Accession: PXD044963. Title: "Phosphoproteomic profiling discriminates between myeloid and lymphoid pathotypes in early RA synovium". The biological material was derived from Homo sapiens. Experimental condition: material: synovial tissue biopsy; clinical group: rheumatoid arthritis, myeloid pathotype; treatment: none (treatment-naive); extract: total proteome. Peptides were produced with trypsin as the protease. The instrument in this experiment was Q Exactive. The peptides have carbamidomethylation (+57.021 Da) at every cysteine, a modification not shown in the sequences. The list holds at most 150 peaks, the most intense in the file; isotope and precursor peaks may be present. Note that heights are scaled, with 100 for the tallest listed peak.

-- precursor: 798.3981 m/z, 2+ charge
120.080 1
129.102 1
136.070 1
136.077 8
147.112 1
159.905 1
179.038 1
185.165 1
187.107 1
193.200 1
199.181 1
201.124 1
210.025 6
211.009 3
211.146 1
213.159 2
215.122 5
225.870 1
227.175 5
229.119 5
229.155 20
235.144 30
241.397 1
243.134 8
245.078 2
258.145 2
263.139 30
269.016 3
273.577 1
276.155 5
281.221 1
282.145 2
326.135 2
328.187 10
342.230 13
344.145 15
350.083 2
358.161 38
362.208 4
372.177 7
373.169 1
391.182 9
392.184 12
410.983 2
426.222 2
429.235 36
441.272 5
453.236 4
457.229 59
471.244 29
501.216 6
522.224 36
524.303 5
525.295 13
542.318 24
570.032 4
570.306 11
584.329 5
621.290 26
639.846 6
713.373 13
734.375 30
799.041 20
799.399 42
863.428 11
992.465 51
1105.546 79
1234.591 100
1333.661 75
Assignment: VYVELQ(deam)ELVMDEK (very strong, 99%)
Molecular formula: C71H114N14O25S
Backbone bonds with an ion: 11 of 12
Source protein: Band 3 anion transport protein (SLC4A1, P02730)
Location: 57-69
Taxon: Homo sapiens
Stretches of unproven order: V1-Y2
Peak assignments: y1 147.11, y2 276.16, y3 391.18, y4 522.22, y5 621.29, y6 734.38, y7 863.43, y8 992.47, y9 1105.55, y10 1234.59, y11 1333.66, b2 263.14, b3 362.21, y1-18 129.10, y2-18 258.15, y3-18 373.17, a2 235.14, internal LV-28 185.17, internal VE-28 201.12, internal LV 213.16, internal VE 229.12, internal EL 243.13, internal DE 245.08, internal ELQ(deam) 372.18, internal YVE 392.18, internal VELQ(deam) 471.24, immonium Y 136.08